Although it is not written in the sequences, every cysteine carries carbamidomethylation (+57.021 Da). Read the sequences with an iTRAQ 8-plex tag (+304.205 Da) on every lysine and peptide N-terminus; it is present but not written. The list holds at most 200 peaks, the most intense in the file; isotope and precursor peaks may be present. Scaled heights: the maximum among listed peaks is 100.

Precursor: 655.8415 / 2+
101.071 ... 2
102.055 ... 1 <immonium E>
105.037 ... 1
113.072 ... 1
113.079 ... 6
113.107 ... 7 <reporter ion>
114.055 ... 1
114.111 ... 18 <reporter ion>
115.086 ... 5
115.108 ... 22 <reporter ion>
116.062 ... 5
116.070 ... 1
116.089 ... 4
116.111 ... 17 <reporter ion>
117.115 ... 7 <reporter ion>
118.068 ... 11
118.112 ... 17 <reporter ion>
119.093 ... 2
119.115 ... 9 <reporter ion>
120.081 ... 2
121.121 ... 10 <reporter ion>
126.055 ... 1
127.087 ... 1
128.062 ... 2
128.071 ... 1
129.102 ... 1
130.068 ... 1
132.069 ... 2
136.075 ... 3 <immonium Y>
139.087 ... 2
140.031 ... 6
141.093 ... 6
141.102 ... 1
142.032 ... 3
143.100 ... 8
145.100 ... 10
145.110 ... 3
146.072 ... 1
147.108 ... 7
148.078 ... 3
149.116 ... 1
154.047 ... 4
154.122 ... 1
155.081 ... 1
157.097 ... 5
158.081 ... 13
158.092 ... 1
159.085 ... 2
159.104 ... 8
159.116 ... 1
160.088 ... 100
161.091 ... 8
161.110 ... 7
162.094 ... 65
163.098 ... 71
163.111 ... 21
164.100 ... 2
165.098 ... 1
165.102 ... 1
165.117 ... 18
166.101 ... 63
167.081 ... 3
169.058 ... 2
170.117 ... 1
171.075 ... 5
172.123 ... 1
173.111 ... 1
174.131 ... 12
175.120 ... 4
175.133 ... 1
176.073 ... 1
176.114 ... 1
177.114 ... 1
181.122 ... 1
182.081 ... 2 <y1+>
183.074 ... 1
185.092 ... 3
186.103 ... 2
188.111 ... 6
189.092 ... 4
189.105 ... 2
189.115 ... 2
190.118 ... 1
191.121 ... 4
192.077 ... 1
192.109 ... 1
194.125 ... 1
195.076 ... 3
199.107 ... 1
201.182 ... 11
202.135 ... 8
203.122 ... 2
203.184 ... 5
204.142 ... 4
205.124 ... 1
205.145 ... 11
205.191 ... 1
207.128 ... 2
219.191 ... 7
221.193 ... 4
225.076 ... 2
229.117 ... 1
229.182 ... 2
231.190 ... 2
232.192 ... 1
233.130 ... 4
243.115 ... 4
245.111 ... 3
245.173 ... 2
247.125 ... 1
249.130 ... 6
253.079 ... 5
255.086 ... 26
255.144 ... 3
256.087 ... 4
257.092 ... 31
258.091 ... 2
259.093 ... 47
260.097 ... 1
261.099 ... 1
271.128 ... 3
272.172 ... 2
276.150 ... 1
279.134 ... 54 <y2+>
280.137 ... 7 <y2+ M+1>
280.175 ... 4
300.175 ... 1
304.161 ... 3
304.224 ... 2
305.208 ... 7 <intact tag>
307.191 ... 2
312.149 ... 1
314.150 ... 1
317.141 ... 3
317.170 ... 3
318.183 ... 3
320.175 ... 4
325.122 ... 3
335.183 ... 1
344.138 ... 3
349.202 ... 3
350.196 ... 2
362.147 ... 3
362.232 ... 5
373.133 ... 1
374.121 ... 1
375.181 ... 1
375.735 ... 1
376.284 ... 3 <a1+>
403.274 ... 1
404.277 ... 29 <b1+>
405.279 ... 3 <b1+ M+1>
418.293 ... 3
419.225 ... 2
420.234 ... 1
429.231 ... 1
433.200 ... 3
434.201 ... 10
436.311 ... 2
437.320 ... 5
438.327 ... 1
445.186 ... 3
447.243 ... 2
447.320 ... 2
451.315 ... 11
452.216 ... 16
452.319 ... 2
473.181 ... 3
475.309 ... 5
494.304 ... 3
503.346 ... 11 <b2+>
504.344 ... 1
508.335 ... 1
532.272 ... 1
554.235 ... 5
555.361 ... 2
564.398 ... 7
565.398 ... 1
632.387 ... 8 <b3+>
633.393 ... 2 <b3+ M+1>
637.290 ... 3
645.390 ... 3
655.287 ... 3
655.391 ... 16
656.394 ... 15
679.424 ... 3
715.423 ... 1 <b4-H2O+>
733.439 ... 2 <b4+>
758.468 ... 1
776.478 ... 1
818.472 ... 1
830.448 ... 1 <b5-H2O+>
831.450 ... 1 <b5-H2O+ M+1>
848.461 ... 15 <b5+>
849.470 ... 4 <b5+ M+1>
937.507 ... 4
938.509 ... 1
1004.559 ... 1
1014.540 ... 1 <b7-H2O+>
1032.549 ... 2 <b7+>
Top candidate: VVETDPSPY
Match confidence: 0.60
Neutral mass: 1309.668 Da

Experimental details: The origin of the sample is Homo sapiens. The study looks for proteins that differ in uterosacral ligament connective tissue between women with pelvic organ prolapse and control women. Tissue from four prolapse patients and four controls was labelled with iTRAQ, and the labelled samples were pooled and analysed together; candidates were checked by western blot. Digestion was done with trypsin. The mass spectrometer was Q Exactive.